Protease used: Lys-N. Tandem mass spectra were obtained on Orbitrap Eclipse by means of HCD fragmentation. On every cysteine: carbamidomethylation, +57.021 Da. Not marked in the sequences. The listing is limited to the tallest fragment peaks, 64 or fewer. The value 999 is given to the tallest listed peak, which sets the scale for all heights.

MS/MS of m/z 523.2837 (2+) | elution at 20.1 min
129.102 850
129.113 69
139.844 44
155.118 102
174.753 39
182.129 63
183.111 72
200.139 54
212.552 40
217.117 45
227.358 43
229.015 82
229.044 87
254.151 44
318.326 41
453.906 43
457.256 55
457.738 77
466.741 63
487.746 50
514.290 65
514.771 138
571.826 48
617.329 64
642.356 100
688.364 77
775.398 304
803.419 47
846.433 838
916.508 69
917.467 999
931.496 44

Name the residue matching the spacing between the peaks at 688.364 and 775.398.
Difference 87.034, in line with serine (S) (residue mass 87.032).

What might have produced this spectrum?
KAASAAREEL
How sure: 99%

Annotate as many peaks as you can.
129.11: immonium R
182.13: b2-H2O+
183.11: b2-NH3+
200.14: b2+
254.15: b3-NH3+
457.74: b9++
514.29: precursor-H2O++
514.77: precursor-NH3++
617.33: y5+
688.36: y6+
775.40: y7+
846.43: y8+
917.47: y9+